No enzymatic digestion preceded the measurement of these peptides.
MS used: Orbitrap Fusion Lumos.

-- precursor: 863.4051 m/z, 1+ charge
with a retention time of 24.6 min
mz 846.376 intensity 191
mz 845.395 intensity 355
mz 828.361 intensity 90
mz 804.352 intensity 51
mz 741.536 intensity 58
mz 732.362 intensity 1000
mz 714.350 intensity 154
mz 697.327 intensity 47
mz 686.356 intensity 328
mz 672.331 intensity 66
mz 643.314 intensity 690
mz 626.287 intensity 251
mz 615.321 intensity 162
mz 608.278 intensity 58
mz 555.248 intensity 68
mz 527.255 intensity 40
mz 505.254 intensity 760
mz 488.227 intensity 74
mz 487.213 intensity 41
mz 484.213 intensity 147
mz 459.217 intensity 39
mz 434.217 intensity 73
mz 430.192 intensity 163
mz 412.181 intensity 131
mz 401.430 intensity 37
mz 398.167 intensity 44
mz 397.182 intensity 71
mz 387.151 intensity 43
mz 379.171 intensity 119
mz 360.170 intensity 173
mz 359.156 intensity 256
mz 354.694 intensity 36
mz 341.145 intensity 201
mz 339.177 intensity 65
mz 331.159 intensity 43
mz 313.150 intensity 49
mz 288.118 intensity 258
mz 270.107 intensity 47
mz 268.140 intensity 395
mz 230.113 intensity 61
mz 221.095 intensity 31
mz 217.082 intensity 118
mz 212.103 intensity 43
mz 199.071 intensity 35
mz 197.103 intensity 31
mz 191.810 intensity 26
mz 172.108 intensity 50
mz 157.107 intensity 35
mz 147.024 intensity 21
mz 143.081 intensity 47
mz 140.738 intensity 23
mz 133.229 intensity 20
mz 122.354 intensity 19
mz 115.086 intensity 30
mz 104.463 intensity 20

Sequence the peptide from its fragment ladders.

Given a precursor m/z of 863.4051 and a charge of 1+, the neutral mass equals 862.398 Da.

The y ions, taken from the C-terminus, build up from water plus a proton (19.018):
y2 221.095: +202.077 = a gap (could be A + M, or C + V, or D + S, or T + T, in either order)
y4 434.217: +213.122 = a gap (could be G + R, or N + V, in either order)
y5 505.254: +71.037 = A
Whole peptide (MH+) minus the last y ion: 358.15 = unidentified residues

Start at 1.007 (a proton) and follow the b series from the N-terminus:
b2 143.081: +142.074 = tentatively A + A
b3 230.113: +87.032 = S
b4 359.156: +129.043 = E
b5 430.192: +71.036 = A
b6 487.213: +57.021 = G
b7 643.314: +156.101 = R
b8 714.350: +71.036 = A
Step from the final b ion to the whole peptide (MH+ - H2O): 131.04 = M

Combined: [142.074 Da]SEAGRAM. These steps give only the mass of each gap.

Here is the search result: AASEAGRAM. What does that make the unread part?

AA accounts for the 142.074 gap (calc. 142.074).
Total: 862.397 Da calculated, 862.398 Da from the precursor.

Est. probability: 99%
Ion assignments:
505.254 → y5
643.314 → b7
845.395 → precursor-H2O
686.356 → a8
288.118 → internal ASE
359.156 → b4
626.287 → b7-NH3
341.145 → b4-H2O
846.376 → precursor-NH3
430.192 → b5
615.321 → a7
714.350 → b8
412.181 → b5-H2O
217.082 → internal SE
488.227 → y5-NH3
434.217 → y4
230.113 → b3
697.327 → b8-NH3
143.081 → b2
270.107 → internal ASE-H2O
331.159 → a4
487.213 → b6
459.217 → a6
199.071 → internal SE-H2O
221.095 → y2
115.086 → a2